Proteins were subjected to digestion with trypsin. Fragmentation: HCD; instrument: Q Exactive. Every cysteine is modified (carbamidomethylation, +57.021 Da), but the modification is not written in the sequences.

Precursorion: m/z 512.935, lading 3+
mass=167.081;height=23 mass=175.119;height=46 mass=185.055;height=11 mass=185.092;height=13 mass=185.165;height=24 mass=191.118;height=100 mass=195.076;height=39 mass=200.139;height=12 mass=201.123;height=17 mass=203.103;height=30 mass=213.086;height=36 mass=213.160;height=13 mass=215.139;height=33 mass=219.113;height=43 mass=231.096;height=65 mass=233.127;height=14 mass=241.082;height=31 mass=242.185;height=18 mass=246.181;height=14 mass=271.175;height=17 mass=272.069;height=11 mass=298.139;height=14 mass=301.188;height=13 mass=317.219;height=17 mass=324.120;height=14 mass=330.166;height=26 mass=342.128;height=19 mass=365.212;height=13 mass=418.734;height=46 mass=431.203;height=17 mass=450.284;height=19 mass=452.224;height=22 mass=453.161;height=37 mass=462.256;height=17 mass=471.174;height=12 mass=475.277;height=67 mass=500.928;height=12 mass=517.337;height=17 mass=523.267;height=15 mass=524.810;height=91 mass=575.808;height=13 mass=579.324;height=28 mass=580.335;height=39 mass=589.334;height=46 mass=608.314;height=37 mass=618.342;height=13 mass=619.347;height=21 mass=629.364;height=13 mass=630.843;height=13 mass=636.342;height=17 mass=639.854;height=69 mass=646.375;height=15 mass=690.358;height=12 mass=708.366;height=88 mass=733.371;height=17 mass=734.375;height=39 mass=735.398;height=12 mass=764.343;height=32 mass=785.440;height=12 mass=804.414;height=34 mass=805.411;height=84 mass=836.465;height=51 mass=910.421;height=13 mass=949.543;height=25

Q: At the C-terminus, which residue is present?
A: K = lysine.

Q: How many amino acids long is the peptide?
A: 12 amino acid residues.

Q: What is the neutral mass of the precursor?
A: Subtract 1.00728 from the m/z and multiply the result by 3: 1535.783 Da.

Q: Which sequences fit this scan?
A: EETEVLKEEFRK - almost certain

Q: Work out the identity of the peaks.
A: [(231.096, "a2+"), (241.082, "b2-H2O+"), (330.166, "internal-TEV"), (342.128, "b3-H2O+"), (418.734, "y6++"), (450.284, "y3+"), (471.174, "b4-H2O+"), (475.277, "y7++"), (524.810, "y8++"), (579.324, "y4+"), (589.334, "y9++"), (630.843, "y10-H2O++"), (639.854, "y10++"), (690.358, "y5-H2O+"), (708.366, "y5+"), (836.465, "y6+"), (949.543, "y7+")]

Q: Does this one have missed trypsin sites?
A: The number of missed sites is 2: after K7 and R11.

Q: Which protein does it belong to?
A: Uncharacterized protein aq_1259 (aq_1259, O67300), residues 47 to 58.

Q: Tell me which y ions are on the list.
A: y3, y4, y5, y6, y7, y8, y9 and y10.

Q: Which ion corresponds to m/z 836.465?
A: Assignment for m/z 836.465: y6+, i.e. the last 6 residues (KEEFRK), charge 1+.